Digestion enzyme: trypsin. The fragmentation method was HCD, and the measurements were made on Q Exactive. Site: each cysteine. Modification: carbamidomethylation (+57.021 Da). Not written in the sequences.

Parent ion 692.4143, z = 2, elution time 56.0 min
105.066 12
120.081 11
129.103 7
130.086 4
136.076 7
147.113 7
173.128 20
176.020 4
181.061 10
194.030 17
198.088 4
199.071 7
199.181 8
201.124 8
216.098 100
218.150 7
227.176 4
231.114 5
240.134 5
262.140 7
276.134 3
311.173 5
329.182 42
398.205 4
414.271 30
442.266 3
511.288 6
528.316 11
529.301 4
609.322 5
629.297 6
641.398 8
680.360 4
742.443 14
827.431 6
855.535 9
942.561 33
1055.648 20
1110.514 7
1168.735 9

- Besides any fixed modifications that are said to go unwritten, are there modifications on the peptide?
  No modifications to list.

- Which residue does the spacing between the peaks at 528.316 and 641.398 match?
  With a residue mass of 113.084, leucine or isoleucine (L/I) matches the gap of 113.082.

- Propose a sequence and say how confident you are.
  SQIISLTLNPVAK
Estimated confidence: confident

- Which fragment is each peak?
  y1 = 147.113, y2 = 218.150, y4 = 414.271, y5 = 528.316, y6 = 641.398, y7 = 742.443, y8 = 855.535, y9 = 942.561, y10 = 1055.648, y11 = 1168.735, b2 = 216.098, b3 = 329.182, b4 = 442.266, b5 = 529.301, y1-18 = 129.103, y1-17 = 130.086, y2-17 = 201.124, b2-18 = 198.088, b2-17 = 199.071, b3-18 = 311.173, b5-18 = 511.288, int(II-28) = 199.181, int(II) = 227.176

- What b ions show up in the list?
  b2, b3, b4 and b5.

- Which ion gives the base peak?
  m/z 216.098 corresponds to b2, i.e. the first 2 residues (SQ), charge 1+.

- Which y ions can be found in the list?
  y1, y2, y4, y5, y6, y7, y8, y9, y10 and y11.